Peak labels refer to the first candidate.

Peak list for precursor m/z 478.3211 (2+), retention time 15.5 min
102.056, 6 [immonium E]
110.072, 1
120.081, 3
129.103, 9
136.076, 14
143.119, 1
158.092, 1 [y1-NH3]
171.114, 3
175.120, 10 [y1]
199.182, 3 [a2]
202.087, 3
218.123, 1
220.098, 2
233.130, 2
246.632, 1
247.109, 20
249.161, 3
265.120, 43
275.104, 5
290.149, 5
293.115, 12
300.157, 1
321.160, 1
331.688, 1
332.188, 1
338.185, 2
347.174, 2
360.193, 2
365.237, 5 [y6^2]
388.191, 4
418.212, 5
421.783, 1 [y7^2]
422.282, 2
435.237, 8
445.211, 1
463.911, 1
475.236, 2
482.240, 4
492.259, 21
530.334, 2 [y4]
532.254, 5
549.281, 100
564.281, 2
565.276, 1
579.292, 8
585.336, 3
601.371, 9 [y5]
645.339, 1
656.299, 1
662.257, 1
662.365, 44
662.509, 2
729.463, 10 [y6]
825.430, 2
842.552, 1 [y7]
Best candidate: LLKAEILR
ID confidence: high, 90%
Modified residues: none | Chemical formula: C44H82N12O11 | Calculated mass: 954.6226 Da | Backbone bonds with an ion: 5 of 7 | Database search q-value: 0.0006 | Protein: fructose-bisphosphate aldolase (DEACI_0562, A0A8S0WYF7) | Location: 203-210 | Species: Acididesulfobacillus acetoxydans | Neutral mass: 954.628 Da | Order not fixed by the main ion series: E5-L7
Looks chimeric with: EYLGGPYR (2+), giving b2 293.12, y2 338.19, y3 435.24, y4 492.26, y5 549.28, y6 662.37, y7 825.43

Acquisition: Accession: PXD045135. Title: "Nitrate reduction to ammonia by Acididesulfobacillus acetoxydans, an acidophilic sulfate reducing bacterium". organism=Acididesulfobacillus acetoxydans. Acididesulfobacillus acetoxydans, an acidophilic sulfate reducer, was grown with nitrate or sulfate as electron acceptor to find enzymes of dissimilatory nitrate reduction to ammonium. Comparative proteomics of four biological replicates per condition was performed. The sample: strain: DSM 29876; material: cells; medium: anoxic basal medium with glycerol and yeast extract; time: mid-exponential phase; treatment: nitrate as electron acceptor (20 mM nitrate). Cleavage enzyme: trypsin. The instrument was Orbitrap Exploris 480, and the fragmentation method was HCD.